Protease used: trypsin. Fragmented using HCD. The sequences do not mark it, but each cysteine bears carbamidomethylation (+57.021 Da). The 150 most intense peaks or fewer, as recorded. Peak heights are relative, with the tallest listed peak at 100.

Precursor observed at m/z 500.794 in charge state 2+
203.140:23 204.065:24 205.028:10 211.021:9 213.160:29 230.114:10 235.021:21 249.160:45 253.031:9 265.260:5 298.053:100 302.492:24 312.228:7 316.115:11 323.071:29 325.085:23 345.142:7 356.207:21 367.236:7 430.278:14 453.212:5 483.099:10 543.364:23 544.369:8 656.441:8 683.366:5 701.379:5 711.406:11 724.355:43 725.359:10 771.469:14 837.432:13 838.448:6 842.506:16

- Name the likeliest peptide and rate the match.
  SAADIIALAR, probability 0.99

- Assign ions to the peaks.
  430.278 [y4] | 543.364 [y5] | 656.441 [y6] | 771.469 [y7] | 842.506 [y8] | 230.114 [b3] | 345.142 [b4] | 544.369 [y5 iso1]